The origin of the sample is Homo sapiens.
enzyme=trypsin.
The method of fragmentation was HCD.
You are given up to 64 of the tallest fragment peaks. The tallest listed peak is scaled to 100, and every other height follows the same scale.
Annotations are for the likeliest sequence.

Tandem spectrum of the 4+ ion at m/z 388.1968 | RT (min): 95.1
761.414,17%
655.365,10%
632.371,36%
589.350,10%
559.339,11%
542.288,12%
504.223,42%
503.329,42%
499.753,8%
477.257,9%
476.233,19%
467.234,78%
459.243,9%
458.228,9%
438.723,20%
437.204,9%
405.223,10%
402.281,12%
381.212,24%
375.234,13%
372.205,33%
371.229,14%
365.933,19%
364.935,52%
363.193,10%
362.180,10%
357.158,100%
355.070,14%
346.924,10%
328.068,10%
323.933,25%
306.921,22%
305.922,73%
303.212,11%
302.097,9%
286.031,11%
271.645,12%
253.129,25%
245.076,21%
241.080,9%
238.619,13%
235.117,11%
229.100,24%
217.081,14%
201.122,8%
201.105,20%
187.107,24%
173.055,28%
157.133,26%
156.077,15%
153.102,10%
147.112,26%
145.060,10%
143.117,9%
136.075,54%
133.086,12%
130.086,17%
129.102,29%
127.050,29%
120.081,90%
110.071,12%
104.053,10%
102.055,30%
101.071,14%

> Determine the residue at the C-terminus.
K = lysine.

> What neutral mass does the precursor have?
Computed: 1548.758 Da. Method: (m/z − 1.00728) × 4.

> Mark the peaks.
101.071 is immonium Q, 102.055 is immonium E, 104.053 is immonium M, 120.081 is immonium F, 129.102 is y1-H2O, 130.086 is y1-NH3, 145.060 is GD-CO internal, 147.112 is y1, 173.055 is GD internal, 201.105 is a2, 201.122 is TV internal, 217.081 is DE-CO internal, 229.100 is b2, 245.076 is DE internal, 302.097 is GDE internal, 303.212 is y2, 357.158 is b3, 372.205 is y6-H2O^2, 381.212 is y6^2, 402.281 is y3, 438.723 is y7^2, 458.228 is y8-H2O^2, 467.234 is y8^2, 476.233 is a4, 503.329 is y4, 504.223 is b4, 632.371 is y5, 761.414 is y6

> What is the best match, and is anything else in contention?
#1 PMQFLGDEETVRK (99%)